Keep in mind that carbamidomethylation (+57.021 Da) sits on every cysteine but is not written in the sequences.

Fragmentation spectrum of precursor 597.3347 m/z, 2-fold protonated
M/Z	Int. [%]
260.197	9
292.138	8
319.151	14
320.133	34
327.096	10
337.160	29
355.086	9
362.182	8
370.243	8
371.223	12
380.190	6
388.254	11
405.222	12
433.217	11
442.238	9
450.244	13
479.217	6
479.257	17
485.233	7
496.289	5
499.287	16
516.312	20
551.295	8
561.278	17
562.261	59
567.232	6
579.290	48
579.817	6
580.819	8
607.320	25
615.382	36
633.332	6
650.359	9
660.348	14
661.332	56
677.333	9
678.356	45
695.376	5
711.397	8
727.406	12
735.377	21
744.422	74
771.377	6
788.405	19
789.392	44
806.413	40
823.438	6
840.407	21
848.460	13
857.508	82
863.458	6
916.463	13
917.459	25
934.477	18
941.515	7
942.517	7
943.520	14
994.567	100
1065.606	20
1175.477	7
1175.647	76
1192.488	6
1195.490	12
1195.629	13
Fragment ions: 260.197 (y2); 319.151 (b3-H2O); 320.133 (b3-NH3); 337.160 (b3); 362.182 (int HLE-H2O); 370.243 (y3-H2O); 371.223 (y3-NH3); 380.190 (int HLE); 388.254 (y3); 433.217 (b4-NH3); 450.244 (b4); 479.257 (int HLEV); 485.233 (int EVQQ); 499.287 (y4-NH3); 516.312 (y4); 551.295 (a5); 561.278 (b5-H2O); 562.261 (b5-NH3); 579.290 (b5); 615.382 (y5); 650.359 (a6); 660.348 (b6-H2O); 661.332 (b6-NH3); 678.356 (b6); 727.406 (y6-NH3); 744.422 (y6); 788.405 (b7-H2O); 789.392 (b7-NH3); 806.413 (b7); 857.508 (y7); 916.463 (b8-H2O); 934.477 (b8); 994.567 (y8); 1065.606 (y9)
Sequence: QAHLEVQQLK (confidence 99%)
Formula: C52H88N16O16
Monoisotopic mass: 1192.6564 Da
Precursor mass error: -1.3 ppm
Bond coverage: 8 of 9
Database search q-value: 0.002
Species: Mus musculus
Precursor neutral mass: 1192.655 Da
Specificity: one end was not made by the enzyme
Stretches of unproven order: L9-K10

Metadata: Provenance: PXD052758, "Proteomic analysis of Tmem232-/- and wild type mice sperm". Sample origin: Mus musculus. Sample details: material: sperm from caudal epididymis; time: 8 weeks old; multiplexed genotypes: Tmem232 knockout and wild type. The protease here was trypsin. Recorded on timsTOF Pro. Where isotope peaks gave a fragment's charge, it was converted to its singly charged m/z.